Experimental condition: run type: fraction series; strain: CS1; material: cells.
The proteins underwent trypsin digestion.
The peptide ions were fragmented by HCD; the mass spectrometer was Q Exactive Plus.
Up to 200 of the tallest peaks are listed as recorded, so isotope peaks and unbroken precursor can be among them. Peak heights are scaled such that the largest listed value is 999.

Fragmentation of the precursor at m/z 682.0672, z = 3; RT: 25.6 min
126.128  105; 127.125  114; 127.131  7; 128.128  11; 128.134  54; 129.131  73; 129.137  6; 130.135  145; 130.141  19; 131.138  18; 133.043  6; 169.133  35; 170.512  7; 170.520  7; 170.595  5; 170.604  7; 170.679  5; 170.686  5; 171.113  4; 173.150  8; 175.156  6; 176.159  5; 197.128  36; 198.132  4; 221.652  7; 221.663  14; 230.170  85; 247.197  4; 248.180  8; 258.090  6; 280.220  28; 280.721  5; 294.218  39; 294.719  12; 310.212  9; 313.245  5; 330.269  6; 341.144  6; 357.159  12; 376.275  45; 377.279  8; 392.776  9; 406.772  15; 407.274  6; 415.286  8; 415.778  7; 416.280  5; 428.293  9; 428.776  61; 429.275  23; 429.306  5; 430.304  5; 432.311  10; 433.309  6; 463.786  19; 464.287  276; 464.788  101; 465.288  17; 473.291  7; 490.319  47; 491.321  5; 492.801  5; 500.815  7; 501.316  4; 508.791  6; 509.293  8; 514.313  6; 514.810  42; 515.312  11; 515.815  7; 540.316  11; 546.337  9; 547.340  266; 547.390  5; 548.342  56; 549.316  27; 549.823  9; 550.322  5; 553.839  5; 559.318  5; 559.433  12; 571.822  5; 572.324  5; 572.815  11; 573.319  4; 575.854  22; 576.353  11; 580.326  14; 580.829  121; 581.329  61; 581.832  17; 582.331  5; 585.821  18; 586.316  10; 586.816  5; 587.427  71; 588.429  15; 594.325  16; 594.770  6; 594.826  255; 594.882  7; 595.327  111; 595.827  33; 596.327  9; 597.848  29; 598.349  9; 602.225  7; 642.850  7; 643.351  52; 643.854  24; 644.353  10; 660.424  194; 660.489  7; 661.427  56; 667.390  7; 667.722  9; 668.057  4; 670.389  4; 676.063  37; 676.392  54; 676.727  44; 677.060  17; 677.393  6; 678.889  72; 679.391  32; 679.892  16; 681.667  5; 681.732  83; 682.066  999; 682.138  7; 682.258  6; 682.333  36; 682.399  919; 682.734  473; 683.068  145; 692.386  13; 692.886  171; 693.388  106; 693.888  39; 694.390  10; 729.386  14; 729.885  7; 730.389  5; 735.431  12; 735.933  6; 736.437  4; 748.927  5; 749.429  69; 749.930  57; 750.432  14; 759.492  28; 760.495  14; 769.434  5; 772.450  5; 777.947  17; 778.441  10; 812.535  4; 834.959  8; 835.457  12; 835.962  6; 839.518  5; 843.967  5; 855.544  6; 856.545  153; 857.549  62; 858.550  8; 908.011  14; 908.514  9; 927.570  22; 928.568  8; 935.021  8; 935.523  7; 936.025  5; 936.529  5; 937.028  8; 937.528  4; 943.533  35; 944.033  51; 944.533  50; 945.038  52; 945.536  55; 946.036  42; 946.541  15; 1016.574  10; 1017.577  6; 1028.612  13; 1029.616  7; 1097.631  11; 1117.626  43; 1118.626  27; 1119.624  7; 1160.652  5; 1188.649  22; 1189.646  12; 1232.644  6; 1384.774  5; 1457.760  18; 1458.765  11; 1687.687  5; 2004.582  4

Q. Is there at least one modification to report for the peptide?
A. Yes, this peptide carries a TMT 6/10/11-plex tag on the N-terminus, a TMT 6/10/11-plex tag on K1, carbamidomethylation on C6 and a TMT 6/10/11-plex tag on K12.

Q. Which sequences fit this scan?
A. [TMT6plex]-K[TMT6plex]PQDTC[Carbamidomethyl]PVLGNK[TMT6plex]
Match probability: 0.99
Also possible: none

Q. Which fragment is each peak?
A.
126.128,reporter
127.125,reporter
127.131,reporter
128.128,reporter
128.134,reporter
129.131,reporter
129.137,reporter
130.135,reporter
130.141,reporter
131.138,reporter
133.043,imm C(cam)
169.133,int PV-CO
171.113,int LG
197.128,int PV
198.132,int PV M+1
230.170,cleaved tag
258.090,int C[Carbamidomethyl]P
294.218,b1(2+)
294.719,b1(2+) M+1
310.212,int PVL
341.144,int PQD
357.159,int C[Carbamidomethyl]PV
376.275,y1
377.279,y1 M+1
406.772,b3(2+)
407.274,b3(2+) M+1
428.776,y6(2+)
429.275,y6(2+) M+1
464.287,b4(2+)
464.788,b4(2+) M+1
465.288,b4(2+) M+2
473.291,y2-NH3
490.319,y2
491.321,y2 M+1
508.791,y7(2+)
509.293,y7(2+) M+1
514.810,b5(2+)
515.312,b5(2+) M+1
515.815,b5(2+) M+2
547.340,y3
548.342,y3 M+1
559.318,y8(2+)
559.433,a1
585.821,b6-H2O(2+)
587.427,b1
588.429,b1 M+1
594.826,b6(2+)
595.327,b6(2+) M+1
595.827,b6(2+) M+2
596.327,b6(2+) M+3
602.225,int PQDTC[Carbamidomethyl]
643.351,b7(2+)
643.854,b7(2+) M+1
644.353,b7(2+) M+2
660.424,y4
661.427,y4 M+1
676.063,p-H2O(3+)
676.392,p-NH3(3+)
676.727,p-NH3(3+) M+1
677.060,p-NH3(3+) M+2
677.393,p-NH3(3+) M+3
682.066,p(3+)
692.886,b8(2+)
693.388,b8(2+) M+1
693.888,b8(2+) M+2
694.390,b8(2+) M+3
729.386,y11(2+)
729.885,y11(2+) M+1
730.389,y11(2+) M+2
749.429,b9(2+)
749.930,b9(2+) M+1
750.432,b9(2+) M+2
759.492,y5
760.495,y5 M+1
812.535,b3
834.959,b11(2+)
835.457,b11(2+) M+1
835.962,b11(2+) M+2
839.518,y6-NH3
856.545,y6
857.549,y6 M+1
858.550,y6 M+2
927.570,b4
928.568,b4 M+1
1016.574,y7
1017.577,y7 M+1
1028.612,b5
1029.616,b5 M+1
1117.626,y8
1118.626,y8 M+1
1119.624,y8 M+2
1160.652,a6
1188.649,b6
1189.646,b6 M+1
1232.644,y9
1384.774,b8
1457.760,y11
1458.765,y11 M+1

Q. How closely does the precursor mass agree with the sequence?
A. Theory gives m/z 682.0658; the error is then +2.1 ppm.